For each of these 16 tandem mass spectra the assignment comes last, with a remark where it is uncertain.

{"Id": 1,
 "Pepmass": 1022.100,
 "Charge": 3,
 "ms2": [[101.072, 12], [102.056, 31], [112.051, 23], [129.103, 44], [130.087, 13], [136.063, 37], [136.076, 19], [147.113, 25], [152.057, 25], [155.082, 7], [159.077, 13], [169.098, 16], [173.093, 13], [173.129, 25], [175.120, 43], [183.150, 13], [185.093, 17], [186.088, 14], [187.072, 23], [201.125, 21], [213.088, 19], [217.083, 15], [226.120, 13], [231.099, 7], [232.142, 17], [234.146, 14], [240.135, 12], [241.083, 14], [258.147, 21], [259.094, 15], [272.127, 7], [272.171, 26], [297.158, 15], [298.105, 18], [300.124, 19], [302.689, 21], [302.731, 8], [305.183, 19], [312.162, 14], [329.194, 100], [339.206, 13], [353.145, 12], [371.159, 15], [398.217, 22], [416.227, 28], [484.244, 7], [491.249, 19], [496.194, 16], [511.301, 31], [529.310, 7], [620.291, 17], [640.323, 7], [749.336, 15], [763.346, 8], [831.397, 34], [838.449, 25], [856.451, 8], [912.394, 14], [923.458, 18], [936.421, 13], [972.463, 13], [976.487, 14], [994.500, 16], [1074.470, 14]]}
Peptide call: LSETASSPIQNGTSEANNASS(+79.97)PTELS(+79.97)PGR at M+2 (0.30); else LSETAS(+79.97)SPIQN(+0.98)GTSEANNASSPTELS(+79.97)PGR at M+1 (0.25); else LSETASSPIQNGTSEANNAS(+79.97)SPTELS(+79.97)PGR at M+2 (0.10); else LSETAS(+79.97)SPIQNGTSEANN(+0.98)ASSPTELS(+79.97)PGR at M+1 (0.05)
Labelled peaks (top candidate): 175.120: y1 | 232.142: y2 | 329.194: y3 | 496.194: y4 | 936.421: y8 | 201.125: b2 | 398.217: y4-98 | 511.301: y5-98 | 838.449: y8-98 | 312.162: b3-18 | 484.244: b5-18 | 173.129: a2 | 272.127: internal SSP | 339.206: internal PIQ | 101.072: imm. Q | 102.056: imm. E

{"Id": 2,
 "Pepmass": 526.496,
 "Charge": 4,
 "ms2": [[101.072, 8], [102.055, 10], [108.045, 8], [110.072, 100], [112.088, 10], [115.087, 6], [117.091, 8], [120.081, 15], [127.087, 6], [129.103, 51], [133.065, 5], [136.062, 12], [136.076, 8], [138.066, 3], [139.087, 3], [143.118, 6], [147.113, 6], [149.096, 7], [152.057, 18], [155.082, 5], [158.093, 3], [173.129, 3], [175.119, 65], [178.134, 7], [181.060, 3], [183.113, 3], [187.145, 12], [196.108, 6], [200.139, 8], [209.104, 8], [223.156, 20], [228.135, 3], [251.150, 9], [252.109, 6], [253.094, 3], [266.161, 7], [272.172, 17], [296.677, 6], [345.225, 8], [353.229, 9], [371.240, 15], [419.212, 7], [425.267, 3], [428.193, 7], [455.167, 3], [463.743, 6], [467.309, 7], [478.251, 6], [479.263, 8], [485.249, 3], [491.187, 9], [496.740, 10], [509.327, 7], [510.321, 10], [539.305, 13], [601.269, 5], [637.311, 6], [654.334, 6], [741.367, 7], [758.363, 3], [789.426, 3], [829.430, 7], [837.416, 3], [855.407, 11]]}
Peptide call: none found

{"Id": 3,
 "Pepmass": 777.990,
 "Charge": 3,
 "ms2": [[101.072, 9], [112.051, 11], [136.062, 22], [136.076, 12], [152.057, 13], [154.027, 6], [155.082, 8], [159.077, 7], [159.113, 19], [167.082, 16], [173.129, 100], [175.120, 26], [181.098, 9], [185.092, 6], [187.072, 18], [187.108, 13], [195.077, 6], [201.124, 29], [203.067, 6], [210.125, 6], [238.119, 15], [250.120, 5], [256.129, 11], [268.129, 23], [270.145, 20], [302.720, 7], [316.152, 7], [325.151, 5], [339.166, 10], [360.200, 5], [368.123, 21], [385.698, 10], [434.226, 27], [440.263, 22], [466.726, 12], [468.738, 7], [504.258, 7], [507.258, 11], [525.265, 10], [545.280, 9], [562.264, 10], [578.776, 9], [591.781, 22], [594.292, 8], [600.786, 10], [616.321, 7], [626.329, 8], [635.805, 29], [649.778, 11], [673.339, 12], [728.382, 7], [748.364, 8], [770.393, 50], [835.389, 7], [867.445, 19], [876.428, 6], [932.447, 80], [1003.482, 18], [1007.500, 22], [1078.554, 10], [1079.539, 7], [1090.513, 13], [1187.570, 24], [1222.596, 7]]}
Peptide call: TVDSDSGYGEGSAAS(+79.97)PPGANAANR at M+1 (0.99)
Labelled peaks: 175.120: y1 | 360.200: y3 | 545.280: y5 | 616.321: y6 | 673.339: y7 | 770.393: y8 | 385.698: y8^2 | 867.445: y9 | 434.226: y9^2 | 201.124: b2 | 316.152: b3 | 468.738: y10-98^2 | 1007.500: y11-98 | 504.258: y11-98^2 | 1222.596: y14-98 | 173.129: a2 | 136.076: imm. Y

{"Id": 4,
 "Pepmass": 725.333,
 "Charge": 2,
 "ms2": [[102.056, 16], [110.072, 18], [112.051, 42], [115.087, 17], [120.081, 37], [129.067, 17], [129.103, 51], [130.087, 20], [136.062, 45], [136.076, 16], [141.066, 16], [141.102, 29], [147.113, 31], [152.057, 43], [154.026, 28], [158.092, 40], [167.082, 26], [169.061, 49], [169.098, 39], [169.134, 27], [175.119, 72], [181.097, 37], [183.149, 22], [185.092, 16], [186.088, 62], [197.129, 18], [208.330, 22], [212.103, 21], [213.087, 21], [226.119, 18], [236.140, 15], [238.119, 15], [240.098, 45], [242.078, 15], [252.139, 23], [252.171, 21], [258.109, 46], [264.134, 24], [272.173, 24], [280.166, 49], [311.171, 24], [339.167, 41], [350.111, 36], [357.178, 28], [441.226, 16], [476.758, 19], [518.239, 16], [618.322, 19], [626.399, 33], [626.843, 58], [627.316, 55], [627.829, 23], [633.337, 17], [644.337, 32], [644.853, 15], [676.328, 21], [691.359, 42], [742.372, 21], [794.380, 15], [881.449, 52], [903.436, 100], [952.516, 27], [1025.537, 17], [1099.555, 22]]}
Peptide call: APT(+79.97)PVPDGSMLQR at M+1 (0.55)
Labelled peaks: 175.119: y1 | 691.359: y6 | 903.436: y8 | 1099.555: y10 | 169.098: b2 | 350.111: b3 | 158.092: y1-17 | 141.102: a2

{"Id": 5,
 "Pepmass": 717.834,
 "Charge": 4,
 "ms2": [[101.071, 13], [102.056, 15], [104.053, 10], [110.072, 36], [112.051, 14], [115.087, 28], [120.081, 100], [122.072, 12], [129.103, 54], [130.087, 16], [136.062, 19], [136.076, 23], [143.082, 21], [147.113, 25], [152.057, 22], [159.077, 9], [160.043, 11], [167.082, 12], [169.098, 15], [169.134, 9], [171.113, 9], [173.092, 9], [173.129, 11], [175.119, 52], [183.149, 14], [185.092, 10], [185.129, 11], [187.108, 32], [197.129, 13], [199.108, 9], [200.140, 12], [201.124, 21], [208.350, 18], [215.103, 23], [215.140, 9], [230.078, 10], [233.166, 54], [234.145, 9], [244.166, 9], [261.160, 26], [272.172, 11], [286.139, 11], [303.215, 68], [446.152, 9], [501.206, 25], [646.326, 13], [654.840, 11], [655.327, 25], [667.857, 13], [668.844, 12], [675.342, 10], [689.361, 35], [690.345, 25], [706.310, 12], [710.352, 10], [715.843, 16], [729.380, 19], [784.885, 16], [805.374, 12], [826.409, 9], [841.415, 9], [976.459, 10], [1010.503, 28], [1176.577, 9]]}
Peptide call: IFSGDADVVDLTASS(+79.97)PTTPSHPSSDKR at M+1 (0.45); else IFSGDADVVDLTAS(+79.97)SPTTPSHPSSDKR at M+1 (0.20); else IFSGDADVVDLT(+79.97)ASSPTTPSHPSSDKR at M+1 (0.10); else IFSGDADVVDLTASSPTT(+79.97)PSHPSSDKR at M+1 (0.10)
The doubt is over which residue is modified.
Labelled peaks (top candidate): 175.119: y1 | 303.215: y2 | 169.098: y4^3 | 689.361: y6 | 826.409: y7 | 1010.503: y9 | 655.327: y12^2 | 261.160: b2 | 706.310: b7 | 805.374: b8 | 646.326: y12-18^2 | 233.166: a2 | 286.139: internal ADV | 110.072: imm. H | 120.081: imm. F

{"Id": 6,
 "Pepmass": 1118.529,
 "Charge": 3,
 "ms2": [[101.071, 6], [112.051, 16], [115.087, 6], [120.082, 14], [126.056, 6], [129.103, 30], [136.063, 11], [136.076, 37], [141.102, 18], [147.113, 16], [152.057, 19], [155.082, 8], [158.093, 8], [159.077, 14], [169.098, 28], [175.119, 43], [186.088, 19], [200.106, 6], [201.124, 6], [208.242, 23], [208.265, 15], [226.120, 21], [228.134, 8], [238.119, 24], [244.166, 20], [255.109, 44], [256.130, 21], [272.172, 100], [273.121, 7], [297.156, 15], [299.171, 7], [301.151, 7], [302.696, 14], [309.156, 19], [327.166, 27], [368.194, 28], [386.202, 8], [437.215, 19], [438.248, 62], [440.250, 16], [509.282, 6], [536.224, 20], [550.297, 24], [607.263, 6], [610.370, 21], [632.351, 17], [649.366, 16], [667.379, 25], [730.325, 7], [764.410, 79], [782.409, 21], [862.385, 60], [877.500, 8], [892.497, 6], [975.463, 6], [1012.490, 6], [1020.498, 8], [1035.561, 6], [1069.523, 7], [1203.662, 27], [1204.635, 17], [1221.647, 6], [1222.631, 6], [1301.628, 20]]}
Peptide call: NASIVS(+79.97)LPGAGAGAGTGTGAATSTPASALPSAAPS(+79.97)PR at M+2 (0.80)
Labelled peaks: 175.119: y1 | 272.172: y2 | 536.224: y4 | 607.263: y5 | 862.385: y8 | 975.463: y9 | 1301.628: y13 | 186.088: b2 | 273.121: b3 | 386.202: b4 | 438.248: y4-98 | 509.282: y5-98 | 764.410: y8-98 | 877.500: y9-98 | 1035.561: y11-98 | 1203.662: y13-98 | 782.409: y17-98^2 | 255.109: b3-18 | 368.194: b4-18 | 667.379: b7-98 | 892.497: b10-98 | 158.093: a2 | 141.102: internal PA-28 | 155.082: internal PG | 159.077: internal AS | 169.098: internal PA | 201.124: internal SI | 226.120: internal PGA | 238.119: internal PAS-18 | 256.130: internal PAS | 301.151: internal TGAA | 327.166: internal PASA | 440.250: internal PASAL

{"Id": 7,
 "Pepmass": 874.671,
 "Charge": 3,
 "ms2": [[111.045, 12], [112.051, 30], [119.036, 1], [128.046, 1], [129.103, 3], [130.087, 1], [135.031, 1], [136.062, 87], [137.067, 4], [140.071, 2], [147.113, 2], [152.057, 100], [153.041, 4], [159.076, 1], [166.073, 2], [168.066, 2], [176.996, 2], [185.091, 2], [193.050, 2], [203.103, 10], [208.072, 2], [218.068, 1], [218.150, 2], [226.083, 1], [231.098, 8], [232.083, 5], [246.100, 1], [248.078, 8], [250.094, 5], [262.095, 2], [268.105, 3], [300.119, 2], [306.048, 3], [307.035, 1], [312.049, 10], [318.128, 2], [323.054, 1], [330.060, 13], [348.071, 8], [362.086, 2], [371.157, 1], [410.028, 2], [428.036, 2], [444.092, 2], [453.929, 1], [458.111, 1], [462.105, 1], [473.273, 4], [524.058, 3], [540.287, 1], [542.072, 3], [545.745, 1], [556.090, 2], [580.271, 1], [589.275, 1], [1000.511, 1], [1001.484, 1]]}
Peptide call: TESAAAS(+79.97)GRTS(+79.97)PAPS(+79.97)SGRAS(+79.97)PSAAK (0.10); else TESAAAS(+79.97)GRTS(+79.97)PAPSS(+79.97)GRAS(+79.97)PSAAK (0.10); else TESAAASGRT(+79.97)S(+79.97)PAPS(+79.97)SGRAS(+79.97)PSAAK (0.05); else TESAAASGRT(+79.97)S(+79.97)PAPSS(+79.97)GRAS(+79.97)PSAAK (0.05)
The doubt is over which residue is modified.
Labelled peaks (top candidate): 147.113: y1 | 218.150: y2 | 473.273: y5 | 231.098: b2 | 318.128: b3 | 129.103: y1-18 | 130.087: y1-17 | 589.275: y12-98^2 | 300.119: b3-18 | 371.157: b4-18 | 203.103: a2

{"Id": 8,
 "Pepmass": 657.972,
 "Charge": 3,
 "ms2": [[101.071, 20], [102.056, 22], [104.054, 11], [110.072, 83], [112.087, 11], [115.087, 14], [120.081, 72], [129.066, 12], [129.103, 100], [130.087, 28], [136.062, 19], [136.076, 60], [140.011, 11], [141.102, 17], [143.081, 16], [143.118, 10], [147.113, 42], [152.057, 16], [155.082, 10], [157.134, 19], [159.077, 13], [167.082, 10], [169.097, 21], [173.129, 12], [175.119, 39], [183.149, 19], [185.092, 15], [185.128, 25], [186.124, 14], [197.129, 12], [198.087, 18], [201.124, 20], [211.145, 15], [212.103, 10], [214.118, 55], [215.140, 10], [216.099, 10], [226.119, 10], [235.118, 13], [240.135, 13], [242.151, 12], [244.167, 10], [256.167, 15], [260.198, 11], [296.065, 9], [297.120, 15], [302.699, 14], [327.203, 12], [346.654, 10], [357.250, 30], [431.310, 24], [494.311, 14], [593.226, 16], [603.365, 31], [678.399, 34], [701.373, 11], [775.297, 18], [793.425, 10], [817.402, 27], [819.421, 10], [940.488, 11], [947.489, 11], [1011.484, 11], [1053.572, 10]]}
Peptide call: AGS(+79.97)PSSDHVLFDPSHPLK at M+1 (0.80); else AGSPS(+79.97)SDHVLFDPSHPLK at M+1 (0.10); else AGSPSS(+79.97)DHVLFDPSHPLK at M+1 (0.10)
The doubt is over which residue is modified.
Labelled peaks (top candidate): 147.113: y1 | 260.198: y2 | 357.250: y3 | 494.311: y4 | 678.399: y6 | 793.425: y7 | 940.488: y8 | 1053.572: y9 | 129.066: b2 | 296.065: b3 | 129.103: y1-18 | 130.087: y1-17 | 198.087: b3-98 | 101.071: a2 | 110.072: imm. H | 120.081: imm. F

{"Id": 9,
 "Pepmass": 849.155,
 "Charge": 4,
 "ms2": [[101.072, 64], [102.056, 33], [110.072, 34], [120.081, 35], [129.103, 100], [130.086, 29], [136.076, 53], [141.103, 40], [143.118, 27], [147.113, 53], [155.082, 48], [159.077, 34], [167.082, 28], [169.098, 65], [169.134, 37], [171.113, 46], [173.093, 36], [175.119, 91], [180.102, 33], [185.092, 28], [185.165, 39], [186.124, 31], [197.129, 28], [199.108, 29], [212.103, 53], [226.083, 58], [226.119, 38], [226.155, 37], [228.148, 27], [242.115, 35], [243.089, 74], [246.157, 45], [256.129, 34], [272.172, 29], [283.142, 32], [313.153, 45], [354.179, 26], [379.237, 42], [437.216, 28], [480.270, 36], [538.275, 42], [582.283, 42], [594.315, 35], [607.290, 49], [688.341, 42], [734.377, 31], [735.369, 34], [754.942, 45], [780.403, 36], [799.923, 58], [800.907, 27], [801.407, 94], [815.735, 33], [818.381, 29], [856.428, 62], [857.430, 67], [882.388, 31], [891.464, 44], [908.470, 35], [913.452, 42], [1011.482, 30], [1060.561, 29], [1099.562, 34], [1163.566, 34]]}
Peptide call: QLS(+79.97)IGNGQQIPGPGQASQTSLSPAIM(+15.99)QGGSQMK at M+1 (0.45); else QLSIGNGQQIPGPGQASQTSLS(+79.97)PAIM(+15.99)QGGSQMK at M+1 (0.05)
The doubt is over which residue is modified.
Labelled peaks (top candidate): 147.113: y1 | 607.290: y6 | 882.388: y8 | 1163.566: y11 | 582.283: y11^2 | 129.103: y1-18 | 130.086: y1-17 | 818.381: y8-64 | 1099.562: y11-64 | 780.403: b8-98 | 908.470: b9-98 | 101.072: a1

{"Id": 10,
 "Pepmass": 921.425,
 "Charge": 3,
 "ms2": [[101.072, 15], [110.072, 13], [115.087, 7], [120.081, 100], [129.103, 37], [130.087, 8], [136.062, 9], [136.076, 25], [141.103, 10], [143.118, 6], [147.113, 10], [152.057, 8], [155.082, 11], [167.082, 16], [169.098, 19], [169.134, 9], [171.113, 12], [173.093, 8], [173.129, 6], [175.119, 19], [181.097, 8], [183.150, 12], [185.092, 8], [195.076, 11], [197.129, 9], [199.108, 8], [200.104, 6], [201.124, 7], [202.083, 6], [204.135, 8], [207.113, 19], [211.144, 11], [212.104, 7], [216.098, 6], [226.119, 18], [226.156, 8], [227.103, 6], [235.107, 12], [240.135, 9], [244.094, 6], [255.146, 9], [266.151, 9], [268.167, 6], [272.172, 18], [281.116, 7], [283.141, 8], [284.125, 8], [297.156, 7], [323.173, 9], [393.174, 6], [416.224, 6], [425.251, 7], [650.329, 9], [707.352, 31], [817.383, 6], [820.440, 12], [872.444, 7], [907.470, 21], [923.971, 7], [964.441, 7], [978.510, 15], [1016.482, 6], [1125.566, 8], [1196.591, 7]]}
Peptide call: no confident match

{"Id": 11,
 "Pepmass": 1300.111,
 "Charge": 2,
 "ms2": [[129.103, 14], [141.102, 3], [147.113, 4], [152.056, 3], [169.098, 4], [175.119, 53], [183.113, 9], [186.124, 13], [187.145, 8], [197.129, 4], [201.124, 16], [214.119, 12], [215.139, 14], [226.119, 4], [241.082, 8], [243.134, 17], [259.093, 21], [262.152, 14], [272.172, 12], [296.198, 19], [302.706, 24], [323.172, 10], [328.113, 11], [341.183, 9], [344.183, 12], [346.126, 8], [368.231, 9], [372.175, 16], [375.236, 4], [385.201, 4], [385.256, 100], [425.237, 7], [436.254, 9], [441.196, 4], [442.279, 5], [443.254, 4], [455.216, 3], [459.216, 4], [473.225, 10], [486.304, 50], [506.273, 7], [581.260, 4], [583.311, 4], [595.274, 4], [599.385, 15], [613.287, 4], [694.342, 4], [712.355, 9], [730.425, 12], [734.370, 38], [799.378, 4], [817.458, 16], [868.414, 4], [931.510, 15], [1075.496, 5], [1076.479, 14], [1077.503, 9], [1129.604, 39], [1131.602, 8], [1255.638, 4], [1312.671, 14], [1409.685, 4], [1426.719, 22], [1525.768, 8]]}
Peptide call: VTIEESASSAVNGGS(+79.97)PTNSMLTPIR at M+1 (0.99)
Labelled peaks: 175.119: y1 | 385.256: y3 | 486.304: y4 | 599.385: y5 | 730.425: y6 | 817.458: y7 | 931.510: y8 | 1129.604: y10 | 201.124: b2 | 443.254: b4 | 368.231: y3-17 | 1255.638: y12-98 | 1312.671: y13-98 | 1426.719: y14-98 | 1525.768: y15-98 | 183.113: b2-18 | 296.198: b3-18 | 425.237: b4-18 | 712.355: b7-18 | 799.378: b8-18 | 186.124: internal VN-28 | 187.145: internal TI-28 | 197.129: internal TI-18 | 214.119: internal VN | 215.139: internal TI | 241.082: internal EE-18 | 243.134: internal IE | 259.093: internal EE | 328.113: internal EES-18 | 344.183: internal TIE | 346.126: internal EES | 372.175: internal IEE | 473.225: internal TIEE

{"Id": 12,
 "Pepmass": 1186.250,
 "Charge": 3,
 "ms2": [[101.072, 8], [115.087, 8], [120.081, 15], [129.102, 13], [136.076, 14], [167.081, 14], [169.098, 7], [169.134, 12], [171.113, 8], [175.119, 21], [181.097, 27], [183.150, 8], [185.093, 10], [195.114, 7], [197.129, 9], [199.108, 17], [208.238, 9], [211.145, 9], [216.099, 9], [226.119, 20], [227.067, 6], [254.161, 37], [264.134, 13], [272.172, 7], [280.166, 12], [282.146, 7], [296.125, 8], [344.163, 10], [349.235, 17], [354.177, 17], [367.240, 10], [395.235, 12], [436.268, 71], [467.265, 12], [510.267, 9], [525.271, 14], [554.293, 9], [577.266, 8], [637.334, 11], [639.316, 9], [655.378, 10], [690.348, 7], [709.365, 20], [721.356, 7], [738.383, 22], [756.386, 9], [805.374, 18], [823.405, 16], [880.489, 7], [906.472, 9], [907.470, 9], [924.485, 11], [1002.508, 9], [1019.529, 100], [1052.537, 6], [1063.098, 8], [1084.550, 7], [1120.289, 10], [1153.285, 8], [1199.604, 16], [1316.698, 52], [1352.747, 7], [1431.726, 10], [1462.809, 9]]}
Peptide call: T(+79.97)TSSLANVSVPSPLPTYSQLDPTVPVNGGYASVR at M+2 (0.15); else TTSS(+79.97)LANVSVPSPLPTYSQLDPTVPVNGGYASVR at M+2 (0.15); else TTS(+79.97)SLANVSVPSPLPTYSQLDPTVPVNGGYASVR at M+2 (0.10); else TT(+79.97)SSLANVSVPSPLPTYSQLDPTVPVNGGYASVR at M+2 (0.10)
The doubt is over which residue is modified.
Labelled peaks (top candidate): 175.119: y1 | 709.365: y7 | 823.405: y8 | 1019.529: y10 | 510.267: y10^2 | 1316.698: y13 | 1431.726: y14 | 1002.508: y10-17 | 185.093: b2-98 | 756.386: b8-98 | 264.134: internal PSP-18 | 282.146: internal PSP | 577.266: internal PTYSQ | 690.348: internal PTYSQL | 101.072: imm. Q | 136.076: imm. Y

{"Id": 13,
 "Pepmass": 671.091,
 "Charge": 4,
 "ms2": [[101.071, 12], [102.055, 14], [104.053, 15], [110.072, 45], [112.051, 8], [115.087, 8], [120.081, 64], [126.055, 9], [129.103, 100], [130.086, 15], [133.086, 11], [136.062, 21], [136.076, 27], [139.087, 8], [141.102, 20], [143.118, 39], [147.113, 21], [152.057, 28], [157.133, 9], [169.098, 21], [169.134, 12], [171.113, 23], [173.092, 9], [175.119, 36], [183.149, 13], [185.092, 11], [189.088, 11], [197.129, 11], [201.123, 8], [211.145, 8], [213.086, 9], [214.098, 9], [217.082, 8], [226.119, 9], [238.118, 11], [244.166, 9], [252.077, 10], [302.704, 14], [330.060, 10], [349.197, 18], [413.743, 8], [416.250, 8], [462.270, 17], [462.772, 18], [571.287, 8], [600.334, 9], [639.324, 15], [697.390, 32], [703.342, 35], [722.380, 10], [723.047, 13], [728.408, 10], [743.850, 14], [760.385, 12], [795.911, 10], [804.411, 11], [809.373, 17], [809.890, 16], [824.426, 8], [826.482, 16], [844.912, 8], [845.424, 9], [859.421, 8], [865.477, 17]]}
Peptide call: SRAGSRERPS(+79.97)PPAGMVVPAPPSPATK at M+1 (0.50); else S(+79.97)RAGSRERPSPPAGMVVPAPPSPATK at M+1 (0.35); else SRAGS(+79.97)RERPSPPAGMVVPAPPSPATK at M+1 (0.05)
The doubt is over which residue is modified.
Labelled peaks (top candidate): 147.113: y1 | 416.250: y4 | 600.334: y6 | 697.390: y7 | 349.197: y7^2 | 865.477: y9 | 743.850: b14^2 | 809.373: b15^2 | 845.424: b25^3 | 129.103: y1-18 | 130.086: y1-17 | 760.385: b15-98^2 | 102.055: imm. E | 104.053: imm. M

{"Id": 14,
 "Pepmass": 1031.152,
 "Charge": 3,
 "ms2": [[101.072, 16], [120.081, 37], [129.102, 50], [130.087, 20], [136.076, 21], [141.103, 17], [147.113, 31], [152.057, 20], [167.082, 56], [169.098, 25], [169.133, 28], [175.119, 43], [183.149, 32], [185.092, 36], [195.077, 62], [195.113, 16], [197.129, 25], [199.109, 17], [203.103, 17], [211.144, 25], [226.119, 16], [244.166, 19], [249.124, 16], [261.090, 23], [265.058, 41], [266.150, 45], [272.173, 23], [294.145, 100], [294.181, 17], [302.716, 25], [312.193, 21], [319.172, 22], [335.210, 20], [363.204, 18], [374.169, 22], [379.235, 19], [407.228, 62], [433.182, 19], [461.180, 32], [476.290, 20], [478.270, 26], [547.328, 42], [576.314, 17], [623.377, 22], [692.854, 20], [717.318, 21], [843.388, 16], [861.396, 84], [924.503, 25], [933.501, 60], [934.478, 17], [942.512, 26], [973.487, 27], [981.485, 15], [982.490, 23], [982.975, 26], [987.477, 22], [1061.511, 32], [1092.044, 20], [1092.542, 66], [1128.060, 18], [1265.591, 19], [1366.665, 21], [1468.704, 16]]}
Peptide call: STNASQQPTPGPSSS(+79.97)PPTLLSLPSQEDSAK at M+2 (0.20); else STNASQQPTPGPSSSPPT(+79.97)LLSLPSQEDSAK at M+2 (0.15); else STNASQQPT(+79.97)PGPSSSPPTLLSLPSQEDSAK at M+2 (0.10); else STNASQQPTPGPSS(+79.97)SPPTLLSLPSQEDSAK at M+2 (0.05)
The doubt is over which residue is modified.
Labelled peaks (top candidate): 147.113: y1 | 861.396: y8 | 1061.511: y10 | 374.169: b4 | 717.318: b7 | 129.102: y1-18 | 130.087: y1-17 | 843.388: y8-18 | 101.072: imm. Q

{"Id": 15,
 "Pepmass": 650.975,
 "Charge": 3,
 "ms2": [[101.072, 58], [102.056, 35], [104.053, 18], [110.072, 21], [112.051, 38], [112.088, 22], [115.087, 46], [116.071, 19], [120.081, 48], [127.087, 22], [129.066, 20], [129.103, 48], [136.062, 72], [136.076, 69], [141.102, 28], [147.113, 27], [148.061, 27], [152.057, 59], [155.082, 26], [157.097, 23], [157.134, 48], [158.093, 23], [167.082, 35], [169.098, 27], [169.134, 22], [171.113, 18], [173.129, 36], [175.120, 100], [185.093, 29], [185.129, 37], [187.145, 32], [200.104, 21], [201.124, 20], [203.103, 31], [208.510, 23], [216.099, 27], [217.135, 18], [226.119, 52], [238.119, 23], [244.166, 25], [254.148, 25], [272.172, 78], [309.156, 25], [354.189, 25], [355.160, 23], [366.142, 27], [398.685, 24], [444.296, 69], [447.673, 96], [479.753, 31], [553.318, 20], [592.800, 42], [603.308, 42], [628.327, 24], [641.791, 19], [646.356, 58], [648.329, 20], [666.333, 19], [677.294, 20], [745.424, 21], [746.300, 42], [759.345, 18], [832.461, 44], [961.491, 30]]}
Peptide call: GARS(+79.97)PQSPQESVSDVGLR at M+1 (0.85); else GARSPQS(+79.97)PQESVSDVGLR at M+1 (0.15)
The doubt is over which residue is modified.
Labelled peaks (top candidate): 175.120: y1 | 444.296: y4 | 646.356: y6 | 745.424: y7 | 832.461: y8 | 129.066: b2 | 158.093: y1-17 | 628.327: y12-18^2 | 354.189: b4-98 | 666.333: b7-98 | 746.300: b7-18 | 101.072: a2 | 102.056: imm. E | 112.088: imm. R-17

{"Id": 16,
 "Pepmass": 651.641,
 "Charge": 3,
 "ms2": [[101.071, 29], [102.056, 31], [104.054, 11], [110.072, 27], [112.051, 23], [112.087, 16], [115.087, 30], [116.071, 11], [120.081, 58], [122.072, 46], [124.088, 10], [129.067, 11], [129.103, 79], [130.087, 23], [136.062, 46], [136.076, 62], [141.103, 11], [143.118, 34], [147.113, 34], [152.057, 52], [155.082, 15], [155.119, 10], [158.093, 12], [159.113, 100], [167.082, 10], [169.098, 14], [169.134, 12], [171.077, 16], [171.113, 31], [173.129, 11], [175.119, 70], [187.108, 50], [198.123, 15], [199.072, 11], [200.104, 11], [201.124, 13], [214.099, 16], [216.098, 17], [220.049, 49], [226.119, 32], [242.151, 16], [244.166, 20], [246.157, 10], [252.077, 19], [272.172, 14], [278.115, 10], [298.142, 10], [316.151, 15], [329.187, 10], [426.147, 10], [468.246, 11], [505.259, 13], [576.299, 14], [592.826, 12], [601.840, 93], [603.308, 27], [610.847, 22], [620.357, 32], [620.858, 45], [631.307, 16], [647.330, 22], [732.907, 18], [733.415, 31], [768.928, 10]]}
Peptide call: not identified

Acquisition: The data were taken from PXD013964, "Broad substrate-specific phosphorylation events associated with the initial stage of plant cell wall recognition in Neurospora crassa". This one is from Neurospora crassa. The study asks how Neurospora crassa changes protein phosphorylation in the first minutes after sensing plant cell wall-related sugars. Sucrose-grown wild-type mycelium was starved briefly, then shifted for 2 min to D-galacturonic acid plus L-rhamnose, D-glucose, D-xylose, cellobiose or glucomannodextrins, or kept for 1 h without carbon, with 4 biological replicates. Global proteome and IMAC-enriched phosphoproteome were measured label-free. The enzyme used for digestion was trypsin. What were the spectra measured on? Q Exactive.